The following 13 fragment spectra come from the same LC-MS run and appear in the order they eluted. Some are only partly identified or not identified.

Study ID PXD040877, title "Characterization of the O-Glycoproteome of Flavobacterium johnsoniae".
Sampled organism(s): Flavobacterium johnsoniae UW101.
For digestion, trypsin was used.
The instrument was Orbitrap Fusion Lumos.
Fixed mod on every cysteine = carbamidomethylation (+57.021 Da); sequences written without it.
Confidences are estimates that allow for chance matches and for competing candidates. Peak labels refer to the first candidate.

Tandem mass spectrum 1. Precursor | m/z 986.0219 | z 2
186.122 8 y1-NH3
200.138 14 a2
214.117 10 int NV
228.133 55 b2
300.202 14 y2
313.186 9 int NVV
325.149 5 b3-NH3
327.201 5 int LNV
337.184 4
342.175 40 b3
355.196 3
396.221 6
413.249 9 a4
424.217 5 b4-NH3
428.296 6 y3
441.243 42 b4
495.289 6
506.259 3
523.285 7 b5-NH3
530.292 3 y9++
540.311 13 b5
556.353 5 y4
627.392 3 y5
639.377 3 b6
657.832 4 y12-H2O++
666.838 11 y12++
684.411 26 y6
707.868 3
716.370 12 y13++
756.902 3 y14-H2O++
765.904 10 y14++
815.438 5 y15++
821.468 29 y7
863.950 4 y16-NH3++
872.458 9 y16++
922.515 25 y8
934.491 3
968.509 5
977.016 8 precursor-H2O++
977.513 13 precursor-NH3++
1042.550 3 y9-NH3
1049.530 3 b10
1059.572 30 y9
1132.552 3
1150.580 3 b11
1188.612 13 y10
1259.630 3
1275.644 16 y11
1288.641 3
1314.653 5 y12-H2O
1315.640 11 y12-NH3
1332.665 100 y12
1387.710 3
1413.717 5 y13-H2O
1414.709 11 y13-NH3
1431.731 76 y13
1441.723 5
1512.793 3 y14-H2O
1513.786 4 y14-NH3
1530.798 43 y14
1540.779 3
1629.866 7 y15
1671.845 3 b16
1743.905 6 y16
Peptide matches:
#1 NLNVVVGSEHTHGAQKPR[Dimethyl] (probable)
Mods: dimethylation on R18 | Calculated mass: 1970.0446 Da | Precursor mass error: -7.8 ppm | Cleavages seen: 15 of 17 | From protein: Large ribosomal subunit protein uL13 (rplM, A5FJH1) | Protein's organism: Flavobacterium johnsoniae

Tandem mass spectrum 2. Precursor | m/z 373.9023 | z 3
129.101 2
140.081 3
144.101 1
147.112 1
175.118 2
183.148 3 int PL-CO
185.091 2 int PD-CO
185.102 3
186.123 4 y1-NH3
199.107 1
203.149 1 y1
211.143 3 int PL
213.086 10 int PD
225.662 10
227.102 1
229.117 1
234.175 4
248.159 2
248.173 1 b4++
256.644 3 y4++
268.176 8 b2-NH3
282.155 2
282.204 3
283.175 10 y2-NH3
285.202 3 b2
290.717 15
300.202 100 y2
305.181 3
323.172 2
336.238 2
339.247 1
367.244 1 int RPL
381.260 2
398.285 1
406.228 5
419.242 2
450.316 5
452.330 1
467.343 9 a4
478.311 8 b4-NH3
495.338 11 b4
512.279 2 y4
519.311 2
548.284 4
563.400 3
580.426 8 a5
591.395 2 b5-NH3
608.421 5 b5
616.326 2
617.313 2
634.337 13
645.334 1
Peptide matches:
#1 KRPLLPDPR[Dimethyl] (probable)
Mods: dimethylation on R9 | Calculated mass: 1118.6924 Da | Precursor mass error: -6.5 ppm | Cleavages seen: 5 of 8 | From protein: Small ribosomal subunit protein uS7 (rpsG, A5FMY4) | Protein's organism: Flavobacterium johnsoniae

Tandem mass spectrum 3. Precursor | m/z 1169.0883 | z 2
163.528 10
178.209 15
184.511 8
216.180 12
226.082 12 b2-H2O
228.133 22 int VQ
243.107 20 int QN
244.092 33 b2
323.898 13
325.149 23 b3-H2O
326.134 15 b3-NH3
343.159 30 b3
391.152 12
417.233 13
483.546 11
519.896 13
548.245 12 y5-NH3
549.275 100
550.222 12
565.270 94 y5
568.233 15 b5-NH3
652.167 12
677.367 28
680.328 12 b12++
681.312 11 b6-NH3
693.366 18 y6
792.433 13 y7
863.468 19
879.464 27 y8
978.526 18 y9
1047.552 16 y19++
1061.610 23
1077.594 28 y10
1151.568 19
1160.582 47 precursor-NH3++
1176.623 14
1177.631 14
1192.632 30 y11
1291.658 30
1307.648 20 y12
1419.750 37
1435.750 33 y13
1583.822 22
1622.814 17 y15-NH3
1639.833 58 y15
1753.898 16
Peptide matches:
#1 QDVQNLGFKDDVVSVKP[Oxidation]GYGR (favoured)

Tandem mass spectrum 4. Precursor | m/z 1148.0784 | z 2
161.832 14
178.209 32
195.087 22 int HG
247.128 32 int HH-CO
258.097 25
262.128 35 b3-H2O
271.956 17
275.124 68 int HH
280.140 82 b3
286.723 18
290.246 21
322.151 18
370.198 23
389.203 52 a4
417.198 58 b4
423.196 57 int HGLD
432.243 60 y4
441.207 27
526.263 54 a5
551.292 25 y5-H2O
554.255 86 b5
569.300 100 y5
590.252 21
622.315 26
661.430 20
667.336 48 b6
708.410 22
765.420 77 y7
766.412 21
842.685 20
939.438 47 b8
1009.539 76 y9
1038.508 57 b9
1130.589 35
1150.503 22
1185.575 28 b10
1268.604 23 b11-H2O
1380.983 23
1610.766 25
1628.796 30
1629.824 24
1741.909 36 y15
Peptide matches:
#1 AAHHHIE[Methyl]EVFTPFPVHGLDK (uncertain)
#2 AAHHHIEE[Methyl]VFTPFPVHGLDK (uncertain)
These differ only in where the modification sits.
From protein: Quinol:cytochrome c oxidoreductase membrane protein (Fjoh_1637, A5FJF4) | Protein's organism: Flavobacterium johnsoniae

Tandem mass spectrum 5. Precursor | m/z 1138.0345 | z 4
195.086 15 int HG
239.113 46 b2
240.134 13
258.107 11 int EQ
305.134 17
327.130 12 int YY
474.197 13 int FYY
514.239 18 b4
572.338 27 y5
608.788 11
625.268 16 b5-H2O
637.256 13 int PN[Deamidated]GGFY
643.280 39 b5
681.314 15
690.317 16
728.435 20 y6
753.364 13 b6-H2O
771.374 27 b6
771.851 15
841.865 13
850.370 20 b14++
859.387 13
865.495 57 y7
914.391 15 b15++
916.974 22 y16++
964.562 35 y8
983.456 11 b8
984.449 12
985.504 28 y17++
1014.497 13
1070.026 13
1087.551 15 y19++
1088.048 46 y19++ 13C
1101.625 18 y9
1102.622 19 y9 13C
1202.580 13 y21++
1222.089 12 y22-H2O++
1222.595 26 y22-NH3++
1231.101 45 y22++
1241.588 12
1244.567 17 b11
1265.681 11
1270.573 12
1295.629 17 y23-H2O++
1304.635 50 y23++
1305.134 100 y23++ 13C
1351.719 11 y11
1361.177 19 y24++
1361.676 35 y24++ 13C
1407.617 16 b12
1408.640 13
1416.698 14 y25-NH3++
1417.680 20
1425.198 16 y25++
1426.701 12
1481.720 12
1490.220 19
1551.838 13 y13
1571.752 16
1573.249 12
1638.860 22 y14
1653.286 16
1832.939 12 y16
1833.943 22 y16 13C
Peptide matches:
#1 HTQFEKPN[Deamidated]GGFYYEQLFGTEGFHGHSSLSYHVHRPTQVK picked at isotope +1 (probable)
Mods: deamidation on N8 | Calculated mass: 4547.1472 Da | Cleavages seen: 23 of 38 | From protein: Homogentisate 1,2-dioxygenase (Fjoh_0728, A5FM05) | Protein's organism: Flavobacterium johnsoniae

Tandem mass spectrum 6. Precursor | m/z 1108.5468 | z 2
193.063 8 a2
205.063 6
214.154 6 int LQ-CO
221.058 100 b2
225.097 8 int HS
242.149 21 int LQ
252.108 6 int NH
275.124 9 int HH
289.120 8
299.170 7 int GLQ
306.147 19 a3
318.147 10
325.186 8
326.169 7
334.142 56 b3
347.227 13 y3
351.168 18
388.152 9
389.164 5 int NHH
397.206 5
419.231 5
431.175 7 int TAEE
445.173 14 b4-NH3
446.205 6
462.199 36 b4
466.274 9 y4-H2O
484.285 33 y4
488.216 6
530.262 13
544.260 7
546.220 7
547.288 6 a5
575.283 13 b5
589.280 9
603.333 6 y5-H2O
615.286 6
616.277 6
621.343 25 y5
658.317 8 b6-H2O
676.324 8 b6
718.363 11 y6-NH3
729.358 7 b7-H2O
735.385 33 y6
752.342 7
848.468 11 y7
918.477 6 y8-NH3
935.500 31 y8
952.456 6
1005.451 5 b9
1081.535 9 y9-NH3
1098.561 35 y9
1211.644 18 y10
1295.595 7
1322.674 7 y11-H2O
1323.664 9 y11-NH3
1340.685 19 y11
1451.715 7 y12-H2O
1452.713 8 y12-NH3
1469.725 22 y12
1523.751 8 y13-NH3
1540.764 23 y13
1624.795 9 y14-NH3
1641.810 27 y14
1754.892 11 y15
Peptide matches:
#1 M[Dioxidation]GLQLTAEEIYSINHHSLK (probable)
Mods: dioxidation on M1 | Calculated mass: 2215.0943 Da | Precursor mass error: -6.9 ppm | Cleavages seen: 15 of 18 | From protein: Dipeptidyl-peptidase (Fjoh_0416, A5FMW8) | Protein's organism: Flavobacterium johnsoniae

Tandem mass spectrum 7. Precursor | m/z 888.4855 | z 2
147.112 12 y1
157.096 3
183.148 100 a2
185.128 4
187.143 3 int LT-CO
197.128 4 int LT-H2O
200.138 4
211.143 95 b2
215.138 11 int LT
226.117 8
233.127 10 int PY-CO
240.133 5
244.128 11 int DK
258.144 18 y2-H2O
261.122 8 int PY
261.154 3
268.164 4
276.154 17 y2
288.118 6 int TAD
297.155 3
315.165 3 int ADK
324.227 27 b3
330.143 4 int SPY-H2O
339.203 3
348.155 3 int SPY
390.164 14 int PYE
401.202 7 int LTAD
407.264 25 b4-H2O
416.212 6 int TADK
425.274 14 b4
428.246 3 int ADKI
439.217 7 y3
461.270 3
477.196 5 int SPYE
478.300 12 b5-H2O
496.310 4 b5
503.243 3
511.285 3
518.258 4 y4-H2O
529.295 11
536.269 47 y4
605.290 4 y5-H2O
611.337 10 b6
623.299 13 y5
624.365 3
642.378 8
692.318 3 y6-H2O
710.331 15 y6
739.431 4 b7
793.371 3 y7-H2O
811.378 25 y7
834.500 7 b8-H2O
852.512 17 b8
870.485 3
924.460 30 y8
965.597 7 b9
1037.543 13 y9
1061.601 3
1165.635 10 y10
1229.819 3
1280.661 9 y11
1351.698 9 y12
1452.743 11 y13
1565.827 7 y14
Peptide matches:
#1 [Delta:H(2)C(2)]-ALLTADKIITSSPYEK (probable)
Mods: an acetaldehyde adduct on the N-terminus | Calculated mass: 1774.9717 Da | Precursor mass error: -8.6 ppm | Cleavages seen: 14 of 15 | From protein: Xylose isomerase (xylA, A5FID3) | Protein's organism: Flavobacterium johnsoniae

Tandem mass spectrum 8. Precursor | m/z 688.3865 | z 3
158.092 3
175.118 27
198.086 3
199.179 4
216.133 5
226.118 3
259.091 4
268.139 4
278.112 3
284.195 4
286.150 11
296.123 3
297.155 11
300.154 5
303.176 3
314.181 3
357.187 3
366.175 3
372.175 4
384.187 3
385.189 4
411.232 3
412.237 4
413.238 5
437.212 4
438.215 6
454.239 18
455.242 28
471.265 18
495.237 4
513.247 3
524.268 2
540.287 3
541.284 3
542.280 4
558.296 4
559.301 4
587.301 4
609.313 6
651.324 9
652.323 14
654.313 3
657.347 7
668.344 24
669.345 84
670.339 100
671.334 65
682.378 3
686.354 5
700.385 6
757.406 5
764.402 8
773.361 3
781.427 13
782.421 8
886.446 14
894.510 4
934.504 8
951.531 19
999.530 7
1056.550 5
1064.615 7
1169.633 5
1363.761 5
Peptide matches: unidentified

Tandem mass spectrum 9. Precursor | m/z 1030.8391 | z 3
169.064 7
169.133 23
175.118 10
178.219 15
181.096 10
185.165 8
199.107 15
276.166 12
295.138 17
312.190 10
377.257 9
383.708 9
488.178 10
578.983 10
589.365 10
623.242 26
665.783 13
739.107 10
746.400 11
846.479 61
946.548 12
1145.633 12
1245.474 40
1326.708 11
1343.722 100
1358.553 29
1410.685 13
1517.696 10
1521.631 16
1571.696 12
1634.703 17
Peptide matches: unassigned

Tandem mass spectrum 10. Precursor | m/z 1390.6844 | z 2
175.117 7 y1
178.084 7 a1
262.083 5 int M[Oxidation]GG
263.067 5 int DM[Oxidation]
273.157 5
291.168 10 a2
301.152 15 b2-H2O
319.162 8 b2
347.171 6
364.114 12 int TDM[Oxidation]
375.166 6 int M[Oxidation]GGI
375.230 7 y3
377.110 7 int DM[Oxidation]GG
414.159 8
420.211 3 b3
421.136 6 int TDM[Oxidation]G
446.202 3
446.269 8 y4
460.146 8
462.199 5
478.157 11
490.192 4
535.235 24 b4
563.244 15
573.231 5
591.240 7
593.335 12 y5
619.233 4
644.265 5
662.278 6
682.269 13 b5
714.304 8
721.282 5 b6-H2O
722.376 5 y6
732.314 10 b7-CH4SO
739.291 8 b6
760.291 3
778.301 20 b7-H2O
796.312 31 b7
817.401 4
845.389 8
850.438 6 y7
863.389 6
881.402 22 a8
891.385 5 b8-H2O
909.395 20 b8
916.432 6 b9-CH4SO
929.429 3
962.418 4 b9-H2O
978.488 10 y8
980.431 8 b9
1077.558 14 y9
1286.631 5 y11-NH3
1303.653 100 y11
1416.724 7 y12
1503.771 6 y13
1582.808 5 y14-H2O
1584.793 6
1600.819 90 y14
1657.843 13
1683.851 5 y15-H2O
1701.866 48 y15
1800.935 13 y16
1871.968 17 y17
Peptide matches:
#1 [Acetyl]-YITDM[Oxidation]GGIAVTPSIPEVQQEFASLR (probable)
Mods: acetylation on the N-terminus and oxidation on M5 | Calculated mass: 2779.3738 Da | Precursor mass error: -7.0 ppm | Cleavages seen: 21 of 24 | From protein: Ferritin (Fjoh_0690, A5FM49) | Protein's organism: Flavobacterium johnsoniae

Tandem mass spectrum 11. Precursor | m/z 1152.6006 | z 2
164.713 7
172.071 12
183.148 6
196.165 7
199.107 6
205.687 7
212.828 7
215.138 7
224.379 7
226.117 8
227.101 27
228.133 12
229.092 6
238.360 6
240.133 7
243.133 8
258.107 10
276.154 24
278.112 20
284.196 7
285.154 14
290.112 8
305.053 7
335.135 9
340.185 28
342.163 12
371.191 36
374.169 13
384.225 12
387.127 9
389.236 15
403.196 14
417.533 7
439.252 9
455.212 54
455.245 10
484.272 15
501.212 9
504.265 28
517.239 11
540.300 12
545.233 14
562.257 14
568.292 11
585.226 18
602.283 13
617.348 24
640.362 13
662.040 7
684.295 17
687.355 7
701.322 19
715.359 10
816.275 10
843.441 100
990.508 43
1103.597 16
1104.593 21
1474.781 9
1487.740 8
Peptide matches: not identified

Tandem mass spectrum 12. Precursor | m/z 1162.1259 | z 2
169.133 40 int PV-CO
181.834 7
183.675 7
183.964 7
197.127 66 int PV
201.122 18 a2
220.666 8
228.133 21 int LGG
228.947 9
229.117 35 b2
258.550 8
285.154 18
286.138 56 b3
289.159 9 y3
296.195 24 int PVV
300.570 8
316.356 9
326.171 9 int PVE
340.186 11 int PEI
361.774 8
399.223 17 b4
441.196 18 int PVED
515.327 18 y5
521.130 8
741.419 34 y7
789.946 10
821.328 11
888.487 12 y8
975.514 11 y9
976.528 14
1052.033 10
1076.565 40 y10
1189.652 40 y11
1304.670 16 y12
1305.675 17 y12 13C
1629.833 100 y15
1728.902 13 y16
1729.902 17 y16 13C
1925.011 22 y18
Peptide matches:
#1 N[Deamidated]LGIPVVPVEDITSFPEILGGR (probable)
Mods: deamidation on N1 | Calculated mass: 2322.2471 Da | Precursor mass error: -4.2 ppm | Cleavages seen: 13 of 21 | From protein: Bifunctional purine biosynthesis protein PurH (purH, A5FJX9) | Protein's organism: Flavobacterium johnsoniae

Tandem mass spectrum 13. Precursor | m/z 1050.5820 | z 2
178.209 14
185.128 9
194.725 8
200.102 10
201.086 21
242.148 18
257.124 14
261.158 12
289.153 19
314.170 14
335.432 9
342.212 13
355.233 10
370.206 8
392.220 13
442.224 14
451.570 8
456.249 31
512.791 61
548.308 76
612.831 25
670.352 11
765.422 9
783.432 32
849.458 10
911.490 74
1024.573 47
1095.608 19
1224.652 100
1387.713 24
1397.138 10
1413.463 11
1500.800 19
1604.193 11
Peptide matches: unidentified